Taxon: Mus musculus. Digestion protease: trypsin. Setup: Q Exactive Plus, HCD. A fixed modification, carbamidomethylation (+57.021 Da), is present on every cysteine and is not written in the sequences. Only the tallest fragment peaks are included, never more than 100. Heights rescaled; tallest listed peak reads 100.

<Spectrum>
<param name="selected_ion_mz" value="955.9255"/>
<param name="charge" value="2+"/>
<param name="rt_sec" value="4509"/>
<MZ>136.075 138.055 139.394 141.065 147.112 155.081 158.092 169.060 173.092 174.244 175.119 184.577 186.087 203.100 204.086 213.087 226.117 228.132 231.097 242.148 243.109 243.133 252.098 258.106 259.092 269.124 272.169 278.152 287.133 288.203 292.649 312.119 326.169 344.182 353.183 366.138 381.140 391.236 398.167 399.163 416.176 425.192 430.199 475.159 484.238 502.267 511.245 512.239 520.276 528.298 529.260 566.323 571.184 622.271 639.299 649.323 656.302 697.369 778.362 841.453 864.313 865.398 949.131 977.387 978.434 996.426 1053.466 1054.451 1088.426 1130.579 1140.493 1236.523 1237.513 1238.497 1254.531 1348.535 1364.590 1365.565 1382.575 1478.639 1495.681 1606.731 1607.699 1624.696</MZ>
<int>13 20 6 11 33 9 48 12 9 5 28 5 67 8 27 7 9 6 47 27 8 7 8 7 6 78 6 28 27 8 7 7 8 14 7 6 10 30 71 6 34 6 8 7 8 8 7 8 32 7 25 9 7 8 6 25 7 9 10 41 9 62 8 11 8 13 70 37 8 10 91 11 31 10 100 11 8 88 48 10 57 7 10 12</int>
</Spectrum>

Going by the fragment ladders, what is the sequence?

From precursor m/z 955.9255 and charge 2+, the neutral mass comes to 1909.836 Da.

For the y series, read from the C-terminus and start from water plus a proton (19.018):
y1 147.112: +128.094 = K
y2 278.152: +131.040 = M
y3 391.236: +113.084 = L/I
y4 520.276: +129.040 = E
y5 649.323: +129.047 = E
y6 778.362: +129.039 = E
y7 865.398: +87.036 = S
y8 996.426: +131.028 = M
y9 1053.466: +57.040 = G
y10 1140.493: +87.027 = S
y11 1254.531: +114.038 = N
y12 1382.575: +128.044 = Q
y14 1624.696: +242.121 = a mass that would fit E + L/I, or K + N, or N + Q
Gap between the last y ion and the whole peptide (MH+): 286.15 = a gap (residues unknown)

Take a proton (1.007) as the start and read the b series from the N-terminus:
b2 186.087: +185.080 = a mass that would fit A + N, or G + Q
b3 287.133: +101.046 = T
b4 416.176: +129.043 = E
b5 529.260: +113.084 = L/I

From these steps alone: <185.080>TELQNSGMSEEELMK. Any L could be I.

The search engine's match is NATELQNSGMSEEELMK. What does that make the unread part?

NA accounts for the 185.080 gap (calc. 185.080).
The peptide's calculated mass is 1909.840 Da.

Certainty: confident
Explained peaks:
m/z 147.112: y1
m/z 155.081: internal AT-H2O
m/z 158.092: a2
m/z 169.060: b2-NH3
m/z 173.092: internal AT
m/z 186.087: b2
m/z 203.100: internal TE-CO
m/z 213.087: internal TE-H2O
m/z 231.097: internal TE
m/z 242.148: internal LQ
m/z 243.109: internal QN
m/z 243.133: internal EL
m/z 259.092: internal EE
m/z 269.124: b3-H2O
m/z 278.152: y2
m/z 287.133: b3
m/z 326.169: internal TEL-H2O
m/z 344.182: internal TEL
m/z 391.236: y3
m/z 398.167: b4-H2O
m/z 416.176: b4
m/z 502.267: y4-H2O
m/z 511.245: b5-H2O
m/z 512.239: b5-NH3
m/z 520.276: y4
m/z 529.260: b5
m/z 639.299: b6-H2O
m/z 649.323: y5
m/z 778.362: y6
m/z 865.398: y7
m/z 978.434: y8-H2O
m/z 996.426: y8
m/z 1053.466: y9
m/z 1140.493: y10
m/z 1236.523: y11-H2O
m/z 1237.513: y11-NH3
m/z 1254.531: y11
m/z 1364.590: y12-H2O
m/z 1365.565: y12-NH3
m/z 1382.575: y12
m/z 1478.639: y13-NH3
m/z 1495.681: y13
m/z 1606.731: y14-H2O
m/z 1607.699: y14-NH3
m/z 1624.696: y14